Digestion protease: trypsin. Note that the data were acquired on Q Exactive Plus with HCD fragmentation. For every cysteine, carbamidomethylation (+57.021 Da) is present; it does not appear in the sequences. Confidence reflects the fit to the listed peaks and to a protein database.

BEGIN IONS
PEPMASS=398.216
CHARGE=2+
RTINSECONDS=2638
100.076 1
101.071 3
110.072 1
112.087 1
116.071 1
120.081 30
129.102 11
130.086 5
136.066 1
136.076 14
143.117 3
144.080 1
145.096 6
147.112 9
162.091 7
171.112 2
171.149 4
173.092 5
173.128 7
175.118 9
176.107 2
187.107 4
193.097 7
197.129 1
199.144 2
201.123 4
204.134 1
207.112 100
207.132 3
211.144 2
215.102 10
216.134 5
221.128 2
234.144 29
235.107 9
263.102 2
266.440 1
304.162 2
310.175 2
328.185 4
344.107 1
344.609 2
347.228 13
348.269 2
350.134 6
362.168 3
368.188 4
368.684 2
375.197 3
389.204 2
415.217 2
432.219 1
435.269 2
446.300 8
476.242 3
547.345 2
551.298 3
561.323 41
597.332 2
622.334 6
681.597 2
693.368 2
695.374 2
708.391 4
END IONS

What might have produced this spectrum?
SFDVISK
ID confidence: 99%

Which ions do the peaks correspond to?
immonium F = 120.081, y(1)-H2O = 129.102, y(1)-NH3 = 130.086, y(1) = 147.112, internal-IS-CO = 173.128, internal-DV-CO = 187.107, internal-IS = 201.123, a(2) = 207.112, internal-DV = 215.102, y(2)-H2O = 216.134, y(2) = 234.144, b(2) = 235.107, internal-FD = 263.102, internal-DVI = 328.185, y(3) = 347.228, b(3) = 350.134, internal-FDV = 362.168, internal-DVIS = 415.217, y(4) = 446.300, y(5) = 561.323, y(6) = 708.391

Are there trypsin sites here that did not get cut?
None.

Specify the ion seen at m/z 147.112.
m/z 147.112 is identified as y(1), representing the last residue (K), charge 1+.